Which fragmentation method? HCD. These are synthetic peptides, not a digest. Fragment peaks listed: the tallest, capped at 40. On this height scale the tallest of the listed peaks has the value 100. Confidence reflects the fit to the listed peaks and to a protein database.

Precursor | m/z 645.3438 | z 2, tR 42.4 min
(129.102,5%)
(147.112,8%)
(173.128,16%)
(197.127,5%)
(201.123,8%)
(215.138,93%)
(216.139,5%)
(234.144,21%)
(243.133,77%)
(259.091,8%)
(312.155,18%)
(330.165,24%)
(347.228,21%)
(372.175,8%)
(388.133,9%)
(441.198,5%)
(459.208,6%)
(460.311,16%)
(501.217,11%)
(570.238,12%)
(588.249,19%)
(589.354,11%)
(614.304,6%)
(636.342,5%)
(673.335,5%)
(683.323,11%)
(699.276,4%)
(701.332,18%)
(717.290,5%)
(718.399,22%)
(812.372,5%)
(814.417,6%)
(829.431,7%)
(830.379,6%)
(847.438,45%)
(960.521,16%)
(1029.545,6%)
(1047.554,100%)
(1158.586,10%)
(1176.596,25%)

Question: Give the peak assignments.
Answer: 1047.554: y9 | 215.138: a2 | 243.133: b2 | 847.438: y7 | 1176.596: y10 | 330.165: b3 | 718.399: y6 | 347.228: y3 | 234.144: y2 | 312.155: b3-18 | 701.332: b6 | 460.311: y4 | 960.521: y8 | 173.128: SL-28 internal | 589.354: y5 | 501.217: LEEE internal | 683.323: b6-18 | 1158.586: y10-18 | 388.133: EEE internal | 372.175: LEE internal | 147.112: y1 | 201.123: SL internal | 259.091: EE internal | 829.431: y7-18 | 459.208: ESLE internal | 1029.545: y9-18 | 830.379: b7 | 673.335: a6 | 636.342: precursor-18^2 | 129.102: y1-18 | 812.372: b7-18

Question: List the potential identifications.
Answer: IESLEEEIISK, 0.99

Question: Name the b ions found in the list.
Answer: b2, b3, b6 and b7.